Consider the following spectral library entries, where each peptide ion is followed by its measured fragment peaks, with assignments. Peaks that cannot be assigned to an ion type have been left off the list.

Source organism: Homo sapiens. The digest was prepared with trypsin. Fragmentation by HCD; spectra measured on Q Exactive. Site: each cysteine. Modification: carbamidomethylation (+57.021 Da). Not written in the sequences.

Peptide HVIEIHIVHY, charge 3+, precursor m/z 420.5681
102.055 = 19 immonium E
110.071 = 999 immonium H
136.075 = 416 immonium Y
182.081 = 78 y1
185.164 = 77 int VI-CO
209.139 = 222 a2
213.159 = 51 int VI
215.138 = 24 int IE-CO
223.154 = 37 int IH-CO
237.134 = 202 b2
243.133 = 23 int IE
251.149 = 70 int IH
301.128 = 24 y2-H2O
319.139 = 131 y2
332.207 = 88 b3-H2O
334.679 = 49 y5++
342.200 = 13 int VIE
350.217 = 134 b3
362.183 = 14 int EIH-H2O
364.233 = 17 int IHI
365.204 = 180 b6++
380.191 = 27 int EIH
418.206 = 33 y3
451.262 = 13 a4
479.259 = 104 b4
493.276 = 43 int IEIH
531.287 = 25 y4
564.344 = 24 a5
592.343 = 112 b5
668.346 = 23 y5
701.401 = 22 a6
729.402 = 47 b6
842.478 = 15 b7
Assignment confidence: 0.99

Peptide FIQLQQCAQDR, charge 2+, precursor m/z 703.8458
101.071 = 475 immonium Q
120.080 = 872 immonium F
133.042 = 84 immonium C(cam)
158.092 = 77 y1-NH3
175.118 = 545 y1
214.155 = 222 int IQ-CO
233.164 = 999 a2
242.149 = 246 int IQ
261.158 = 326 b2
273.119 = 50 y2-NH3
290.145 = 111 y2
370.206 = 90 int QLQ
389.217 = 453 b3
418.203 = 111 y3
444.189 = 62 y7-H2O++
489.241 = 232 y4
564.762 = 225 y9-H2O++
649.268 = 385 y5
759.313 = 65 y6-H2O
760.297 = 185 y6-NH3
777.328 = 524 y6
887.370 = 66 y7-H2O
888.357 = 235 y7-NH3
905.385 = 696 y7
1001.437 = 53 y8-NH3
1018.472 = 829 y8
1129.510 = 273 y9-NH3
1146.531 = 552 y9
Assignment confidence: 0.99

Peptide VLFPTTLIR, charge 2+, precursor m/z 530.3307
74.060 = 35 immonium T
86.096 = 999 immonium L/I
120.080 = 540 immonium F
158.092 = 51 y1-NH3
175.118 = 260 y1
185.164 = 489 a2
199.180 = 382 int LI-CO
213.159 = 305 b2
215.138 = 69 int TL
227.175 = 123 int LI
271.175 = 52 y2-NH3
282.144 = 29 int PTT-H2O
288.201 = 34 y2
300.153 = 29 int PTT
350.719 = 212 y6++
413.236 = 47 int PTTL
502.333 = 92 y4
603.379 = 152 y5
682.416 = 27 y6-H2O
700.432 = 616 y6
847.502 = 244 y7
Assignment confidence: 0.99